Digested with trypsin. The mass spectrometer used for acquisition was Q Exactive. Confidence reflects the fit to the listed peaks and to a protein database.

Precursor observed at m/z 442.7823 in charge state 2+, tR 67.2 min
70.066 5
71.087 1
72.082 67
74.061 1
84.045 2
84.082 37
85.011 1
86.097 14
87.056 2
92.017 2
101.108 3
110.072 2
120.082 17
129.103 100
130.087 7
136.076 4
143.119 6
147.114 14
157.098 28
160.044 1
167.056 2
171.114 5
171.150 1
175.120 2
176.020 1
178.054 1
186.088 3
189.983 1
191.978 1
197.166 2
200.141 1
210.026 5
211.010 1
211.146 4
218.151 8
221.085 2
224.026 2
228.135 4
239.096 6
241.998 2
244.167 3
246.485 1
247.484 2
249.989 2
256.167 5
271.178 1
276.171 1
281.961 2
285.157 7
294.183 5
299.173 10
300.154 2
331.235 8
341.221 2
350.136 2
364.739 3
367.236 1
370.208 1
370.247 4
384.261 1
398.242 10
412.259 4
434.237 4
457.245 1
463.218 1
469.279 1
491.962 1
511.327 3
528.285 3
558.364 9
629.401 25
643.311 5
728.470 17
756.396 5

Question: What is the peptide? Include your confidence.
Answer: GVVANLIAK
Posterior probability: 0.99

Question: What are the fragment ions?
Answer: immonium V (72.082), immonium K-17 (84.082), immonium L/I (86.097), immonium N (87.056), immonium K (101.108), a2 (129.103), y1-17 (130.087), int(VA-28) (143.119), y1 (147.114), b2 (157.098), int(VA) (171.114), int(AN) (186.088), y2-18 (200.141), y2 (218.151), int(NL) (228.135), b3 (256.167), int(VAN) (285.157), int(ANL) (299.173), y3 (331.235), int(NLI) (341.221), y7^2 (364.739), int(VANL) (398.242), int(ANLI) (412.259), y5 (558.364), y6 (629.401), y7 (728.470)
Looks chimeric with: KLDAYFK (2+), giving y2 (294.183), y3 (457.245), y4 (528.285), y5 (643.311), y6 (756.396)